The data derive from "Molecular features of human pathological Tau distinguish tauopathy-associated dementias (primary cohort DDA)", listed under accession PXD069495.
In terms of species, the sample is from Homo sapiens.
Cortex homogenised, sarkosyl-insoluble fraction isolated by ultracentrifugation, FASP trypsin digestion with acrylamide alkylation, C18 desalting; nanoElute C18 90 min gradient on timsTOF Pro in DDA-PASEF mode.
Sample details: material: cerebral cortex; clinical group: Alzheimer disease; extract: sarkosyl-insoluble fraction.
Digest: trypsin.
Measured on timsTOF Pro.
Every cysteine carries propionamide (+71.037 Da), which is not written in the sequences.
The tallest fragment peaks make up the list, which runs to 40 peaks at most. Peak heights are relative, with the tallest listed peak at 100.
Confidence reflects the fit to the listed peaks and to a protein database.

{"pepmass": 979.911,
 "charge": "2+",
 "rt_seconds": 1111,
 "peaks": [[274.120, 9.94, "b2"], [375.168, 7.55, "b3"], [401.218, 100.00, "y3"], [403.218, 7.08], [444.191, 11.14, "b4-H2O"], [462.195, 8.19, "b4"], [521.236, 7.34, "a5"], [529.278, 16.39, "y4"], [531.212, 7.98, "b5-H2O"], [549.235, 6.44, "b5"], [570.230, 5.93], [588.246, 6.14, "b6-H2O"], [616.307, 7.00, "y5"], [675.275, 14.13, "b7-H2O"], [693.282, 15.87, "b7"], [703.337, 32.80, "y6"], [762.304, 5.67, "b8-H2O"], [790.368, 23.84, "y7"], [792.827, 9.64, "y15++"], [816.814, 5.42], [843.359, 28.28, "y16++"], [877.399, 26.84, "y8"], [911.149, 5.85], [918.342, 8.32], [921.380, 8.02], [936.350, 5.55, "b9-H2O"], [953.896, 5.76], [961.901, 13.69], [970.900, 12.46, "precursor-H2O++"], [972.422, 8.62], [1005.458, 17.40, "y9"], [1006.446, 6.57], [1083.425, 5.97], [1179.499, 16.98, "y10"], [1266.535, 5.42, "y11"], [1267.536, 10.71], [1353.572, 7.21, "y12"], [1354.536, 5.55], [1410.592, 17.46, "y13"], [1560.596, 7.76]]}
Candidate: SWTSSGSSCQSSSSQPER
How sure: 99%
Next best: none found
Elemental formula: C76H119N25O34S; Backbone bonds with an ion: 14 of 17; Precursor neutral mass: 1957.807 Da; Order not fixed by the main ion series: S1-W2, P16-R18